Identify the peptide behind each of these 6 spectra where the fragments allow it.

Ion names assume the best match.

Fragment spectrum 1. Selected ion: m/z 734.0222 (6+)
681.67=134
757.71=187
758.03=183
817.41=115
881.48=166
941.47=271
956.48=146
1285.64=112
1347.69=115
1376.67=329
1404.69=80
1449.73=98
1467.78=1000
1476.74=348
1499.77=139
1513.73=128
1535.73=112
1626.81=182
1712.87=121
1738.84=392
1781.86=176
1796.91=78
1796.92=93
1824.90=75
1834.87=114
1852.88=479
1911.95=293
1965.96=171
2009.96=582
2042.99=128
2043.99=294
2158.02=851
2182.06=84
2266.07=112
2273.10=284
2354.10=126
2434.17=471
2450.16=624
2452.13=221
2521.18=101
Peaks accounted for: 881.48 -> y8, 1376.67 -> y12, 1513.73 -> y13 +H, 1626.81 -> y14 +I, 1796.91 -> y16 +GI, 1911.95 -> y17 +N(deam), 956.48 -> y17 2+, 2042.99 -> y18 +M, 681.67 -> y18 3+, 2158.02 -> y19 +D, 757.71 -> y20 3+ +L, 2434.17 -> y21 +Y, 1347.69 -> b13, 1476.74 -> b14 +E, 1738.84 -> b16 +FD, 1852.88 -> b17 +N, 1965.96 -> b18 +L, 1834.87 -> b17-H2O, 2043.99 -> y18 13C
Candidates, best first:
1) IPVDASKPNPNDVEFDNLYLDMN(deam)GIIHPC(cam)THPEDKPAPK (prob. 0.90)
Precursor mass error: -0.9 ppm
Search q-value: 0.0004
From protein: 5'-3' exoribonuclease 2 (XRN2, Q9H0D6)
Organism: Homo sapiens

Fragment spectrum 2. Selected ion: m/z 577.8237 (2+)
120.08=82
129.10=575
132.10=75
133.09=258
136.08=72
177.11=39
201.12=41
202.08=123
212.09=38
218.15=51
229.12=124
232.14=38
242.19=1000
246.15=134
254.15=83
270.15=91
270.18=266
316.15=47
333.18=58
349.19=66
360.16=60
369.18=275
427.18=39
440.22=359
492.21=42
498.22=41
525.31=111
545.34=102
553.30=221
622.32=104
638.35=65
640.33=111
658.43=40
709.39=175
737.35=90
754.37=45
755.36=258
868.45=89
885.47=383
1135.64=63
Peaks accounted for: 132.10 -> y1 +I, 246.15 -> y2 +N, 333.18 -> y3 +S, 885.47 -> y9, 270.18 -> b2 +(cam)-VL, 638.35 -> b6, 709.39 -> b7 +A, 229.12 -> y2-NH3, 316.15 -> y3-NH3, 868.45 -> y9-NH3, 129.10 -> a1, 242.19 -> a2, 201.12 -> LS internal, 202.08 -> SN internal, 254.15 -> PGV internal, 369.18 -> PGVD internal, 440.22 -> PGVDA internal, 553.30 -> PGVDAL internal
Candidates, best first:
1) (cam)-VLPGVDALSNI (prob. 0.70)

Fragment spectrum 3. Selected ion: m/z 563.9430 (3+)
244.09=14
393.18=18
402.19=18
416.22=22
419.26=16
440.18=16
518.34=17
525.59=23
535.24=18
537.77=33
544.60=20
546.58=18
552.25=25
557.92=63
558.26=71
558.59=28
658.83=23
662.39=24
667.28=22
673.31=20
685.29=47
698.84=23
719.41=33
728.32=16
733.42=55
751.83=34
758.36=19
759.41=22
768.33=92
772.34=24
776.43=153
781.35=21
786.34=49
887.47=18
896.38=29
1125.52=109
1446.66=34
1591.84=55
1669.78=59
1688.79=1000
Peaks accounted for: 419.26 -> y3 +TK(carb)K, 518.34 -> y4 +V, 662.39 -> y6 +GS, 719.41 -> y7 +G, 776.43 -> y8 +G, 685.29 -> b7, 786.34 -> b8 +T, 759.41 -> y8-NH3, 887.47 -> y9-NH3, 667.28 -> b7-H2O, 768.33 -> b8-H2O, 896.38 -> b9-H2O, 558.26 -> precursor-NH3 3+
Candidates, best first:
1) ASSHSSQTQGGGSVTK(carb)K (prob. 0.90)
Precursor mass error: -0.4 ppm
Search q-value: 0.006
From protein: Prelamin-A/C (LMNA, P02545)
Organism: Homo sapiens

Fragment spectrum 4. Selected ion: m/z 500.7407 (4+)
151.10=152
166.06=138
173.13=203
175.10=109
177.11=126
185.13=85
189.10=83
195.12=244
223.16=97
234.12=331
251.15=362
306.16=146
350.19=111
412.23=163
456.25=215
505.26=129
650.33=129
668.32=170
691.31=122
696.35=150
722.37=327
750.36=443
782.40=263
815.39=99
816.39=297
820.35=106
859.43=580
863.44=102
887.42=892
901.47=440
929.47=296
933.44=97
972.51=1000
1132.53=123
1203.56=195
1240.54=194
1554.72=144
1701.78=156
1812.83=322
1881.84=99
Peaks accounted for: 1132.53 -> y9, 1203.56 -> y10 +A, 1554.72 -> y13 +HDV, 1701.78 -> y14 +F, 1812.83 -> y15-NH3
Candidates, best first:
1) (cam)-LQFHDVAGDIFHQQC(cam)K (prob. 0.25)
2) LQFH(cam)DVAGDIFHQQC(cam)K (prob. 0.05)
The doubt is over which residue is modified.

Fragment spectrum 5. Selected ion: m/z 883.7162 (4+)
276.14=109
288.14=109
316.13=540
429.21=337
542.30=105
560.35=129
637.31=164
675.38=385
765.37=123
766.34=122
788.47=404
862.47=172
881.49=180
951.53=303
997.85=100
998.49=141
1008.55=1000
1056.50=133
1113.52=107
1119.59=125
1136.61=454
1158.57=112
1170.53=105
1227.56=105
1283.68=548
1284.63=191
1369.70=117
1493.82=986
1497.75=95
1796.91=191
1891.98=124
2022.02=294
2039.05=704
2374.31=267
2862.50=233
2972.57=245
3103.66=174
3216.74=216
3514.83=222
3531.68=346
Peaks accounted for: 560.35 -> y4, 675.38 -> y5 +D, 788.47 -> y6 +I, 951.53 -> y7 +Y, 1008.55 -> y8 +G, 1136.61 -> y9 +Q, 1283.68 -> y10 +F, 1493.82 -> y12 +PI, 2374.31 -> y20, 2862.50 -> y24, 3103.66 -> y26 +LQ, 3216.74 -> y27 +L, 316.13 -> b2 +WE, 429.21 -> b3 +L, 542.30 -> b4 +L, 1158.57 -> b9, 1796.91 -> b15, 2039.05 -> b17 +LE, 1119.59 -> y9-NH3, 2972.57 -> y25-H2O, 2022.02 -> b17-NH3, 288.14 -> a2, 276.14 -> FQ internal
Candidates, best first:
1) WELLQQM(ox)NVGTRPINLEPIFQGYIDSLK(cam)R (prob. 0.65)

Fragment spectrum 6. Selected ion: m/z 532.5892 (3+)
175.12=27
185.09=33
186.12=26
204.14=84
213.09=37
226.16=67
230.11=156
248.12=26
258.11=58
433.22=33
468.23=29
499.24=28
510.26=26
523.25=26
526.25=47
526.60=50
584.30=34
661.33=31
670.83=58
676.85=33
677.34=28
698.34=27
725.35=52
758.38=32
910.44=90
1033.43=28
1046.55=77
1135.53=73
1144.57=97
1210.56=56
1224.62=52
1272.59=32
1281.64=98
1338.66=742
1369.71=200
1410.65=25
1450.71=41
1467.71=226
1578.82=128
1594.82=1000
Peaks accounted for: none made
Candidates, best first: unknown

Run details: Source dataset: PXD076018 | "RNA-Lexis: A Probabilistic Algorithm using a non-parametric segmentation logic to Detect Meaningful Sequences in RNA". The sample comes from Homo sapiens. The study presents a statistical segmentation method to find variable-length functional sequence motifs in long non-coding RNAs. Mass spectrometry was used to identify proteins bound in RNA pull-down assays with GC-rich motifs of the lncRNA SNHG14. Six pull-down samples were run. Digestion: trypsin. The measurements were made on Orbitrap Exploris 480. These are deconvoluted peaks, so an ion of higher charge, the precursor included, can appear at its 1+ m/z.